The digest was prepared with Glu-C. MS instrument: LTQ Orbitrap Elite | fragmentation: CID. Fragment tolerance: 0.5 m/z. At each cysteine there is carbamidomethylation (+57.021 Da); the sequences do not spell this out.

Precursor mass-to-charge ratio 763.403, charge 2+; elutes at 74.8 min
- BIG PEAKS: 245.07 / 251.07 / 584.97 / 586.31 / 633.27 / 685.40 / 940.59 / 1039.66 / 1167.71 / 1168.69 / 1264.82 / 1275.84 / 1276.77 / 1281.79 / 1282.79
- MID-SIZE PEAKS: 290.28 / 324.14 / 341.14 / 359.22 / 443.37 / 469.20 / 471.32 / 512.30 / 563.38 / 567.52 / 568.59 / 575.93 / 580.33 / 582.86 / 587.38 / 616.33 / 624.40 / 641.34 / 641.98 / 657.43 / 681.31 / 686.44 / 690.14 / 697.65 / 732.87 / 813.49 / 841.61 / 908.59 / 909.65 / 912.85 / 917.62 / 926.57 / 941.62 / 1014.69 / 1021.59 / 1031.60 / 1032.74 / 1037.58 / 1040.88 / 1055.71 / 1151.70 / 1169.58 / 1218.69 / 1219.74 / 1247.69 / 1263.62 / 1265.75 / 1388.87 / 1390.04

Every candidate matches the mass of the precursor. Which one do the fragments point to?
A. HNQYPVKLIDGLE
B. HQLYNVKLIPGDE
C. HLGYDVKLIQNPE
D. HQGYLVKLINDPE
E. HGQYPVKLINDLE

C. For the b and y ions, the match counts are 5 for A, 3 for B, 19 for C, 7 for D and 7 for E.

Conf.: 0.99
Annotation:
245.07  y2 +PE
359.22  y3 +N
841.61  y7
940.59  y8 +V
1055.71  y9 +D
1218.69  y10 +Y
1275.84  y11 +G
1388.87  y12 +L
251.07  b2 +HL
471.32  b4 +GY
586.31  b5 +D
685.40  b6 +V
813.49  b7 +K
926.57  b8 +L
1039.66  b9 +I
1167.71  b10 +Q
1281.79  b11 +N
690.14  b12^2 +P
1037.58  y9-H2O
290.28  b3-H2O
908.59  b8-H2O
1021.59  b9-H2O
443.37  a4
657.43  a6
587.38  b5+i
686.44  b6+i
909.65  b8-H2O+i
941.62  y8+i
1168.69  b10+i
1219.74  y10+i
1276.77  y11+i
1282.79  b11+i
1390.04  y12+i